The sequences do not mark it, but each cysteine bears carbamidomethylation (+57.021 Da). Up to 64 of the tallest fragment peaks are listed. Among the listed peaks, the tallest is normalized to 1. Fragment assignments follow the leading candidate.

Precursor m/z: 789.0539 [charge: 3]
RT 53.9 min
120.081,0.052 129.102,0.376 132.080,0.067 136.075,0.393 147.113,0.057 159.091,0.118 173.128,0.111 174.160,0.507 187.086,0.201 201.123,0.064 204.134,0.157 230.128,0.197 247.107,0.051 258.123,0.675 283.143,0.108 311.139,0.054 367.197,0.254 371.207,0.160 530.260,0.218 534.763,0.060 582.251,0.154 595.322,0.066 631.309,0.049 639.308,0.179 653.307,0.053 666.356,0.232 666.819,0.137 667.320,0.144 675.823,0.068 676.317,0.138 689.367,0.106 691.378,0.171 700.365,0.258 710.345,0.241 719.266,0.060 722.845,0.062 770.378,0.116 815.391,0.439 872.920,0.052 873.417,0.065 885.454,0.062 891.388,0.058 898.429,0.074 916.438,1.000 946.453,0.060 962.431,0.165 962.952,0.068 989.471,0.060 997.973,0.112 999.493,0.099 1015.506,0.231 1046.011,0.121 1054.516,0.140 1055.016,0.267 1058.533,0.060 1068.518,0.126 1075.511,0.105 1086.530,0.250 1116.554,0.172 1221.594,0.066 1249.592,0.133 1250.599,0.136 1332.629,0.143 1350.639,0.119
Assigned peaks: 147.113 (y1), 204.134 (y2), 367.197 (y3), 530.260 (y4), 700.365 (y6), 815.391 (y7), 916.438 (y8), 1015.506 (y9), 1116.554 (y10), 997.973 (y19²⁺), 1054.516 (y20²⁺), 258.123 (b2), 371.207 (b3), 885.454 (b8), 999.493 (b10), 1086.530 (b11), 1249.592 (b12), 1350.639 (b13), 675.823 (b13²⁺), 129.102 (y1-H2O), 898.429 (y8-H2O), 631.309 (y11-H2O²⁺), 1046.011 (y20-NH3²⁺), 1068.518 (b11-H2O), 534.763 (b11-H2O²⁺), 1332.629 (b13-H2O), 666.819 (b13-H2O²⁺), 230.128 (a2), 1058.533 (a11), 1221.594 (a12), 173.128 (internal TV-CO), 201.123 (internal TV), 136.075 (imm Y), 159.091 (imm W), 667.320 (b13-H2O²⁺ 13C), 1055.016 (y20²⁺ 13C), 1250.599 (b12 13C)
Peptide candidates: {"AWIAARESGGSYTVTN(+0.98)GIYYGK": 0.99}
Elemental formula: C107H157N27O34 | Mass error: +0.5 ppm | Intensity explained: 69% | Cleavages seen: 14 of 21 | Neutral mass: 2364.140 Da | Stretches of unproven order: A1-W2, A4-S8, G17-I18

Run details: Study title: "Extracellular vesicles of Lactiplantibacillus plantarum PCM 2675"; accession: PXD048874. Proteins carried in extracellular vesicles of the probiotic Lactiplantibacillus plantarum PCM 2675 were identified by shotgun proteomics. Vesicles were isolated from cells grown on MRS agar, and two biological replicates were analysed; there is no comparison group in this dataset. Sample details: organism: Lactiplantibacillus plantarum; strain: PCM 2675; material: extracellular vesicles; medium: MRS agar. The digesting enzyme was trypsin. MS instrument: Q Exactive HF.